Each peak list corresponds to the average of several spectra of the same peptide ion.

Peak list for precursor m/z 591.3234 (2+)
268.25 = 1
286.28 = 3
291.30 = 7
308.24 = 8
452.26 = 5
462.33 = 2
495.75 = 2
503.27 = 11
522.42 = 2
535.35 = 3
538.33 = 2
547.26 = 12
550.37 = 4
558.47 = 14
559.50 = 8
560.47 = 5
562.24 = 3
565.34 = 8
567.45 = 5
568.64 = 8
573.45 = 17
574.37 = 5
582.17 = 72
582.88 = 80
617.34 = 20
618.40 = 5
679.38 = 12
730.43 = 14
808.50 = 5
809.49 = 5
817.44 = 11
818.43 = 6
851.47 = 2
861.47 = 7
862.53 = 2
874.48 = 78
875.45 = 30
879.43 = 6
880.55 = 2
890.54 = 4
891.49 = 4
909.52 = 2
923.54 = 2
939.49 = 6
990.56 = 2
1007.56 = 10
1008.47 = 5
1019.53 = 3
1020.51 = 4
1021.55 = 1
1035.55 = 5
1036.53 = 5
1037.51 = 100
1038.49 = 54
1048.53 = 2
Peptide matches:
#1 (itraq4)-YGSLNSLQR (prob. 99%)
Modifications: an iTRAQ 4-plex tag on the N-terminus; Chemical formula: C48[13C]3H84N15[15N]O16; Theoretical neutral mass: 1180.6322 Da; Explained intensity: 46%; Cleavages seen: 7 of 8; Organism: Arabidopsis thaliana; Residues whose order the peaks leave open: S6-L7
Ion assignments:
- b1, 308.24
- b3, 452.26
- y4, 503.27
- b4-H2O, 547.26
- b4, 565.34
- p-H2O^2+, 582.17
- y5, 617.34
- y5 isotope, 618.40
- b5, 679.38
- y6, 730.43
- y7, 817.44
- y7 isotope, 818.43
- b7-H2O, 861.47
- y8, 874.48
- y8 isotope, 875.45
- b7, 879.43
- b7 isotope, 880.55
- b8-NH3, 990.56
- b8, 1007.56
- b8 isotope, 1008.47

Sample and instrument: The sample originates from Arabidopsis thaliana. Fragmentation used: CID. Fragments were measured at unit resolution, so match them within 0.5 m/z.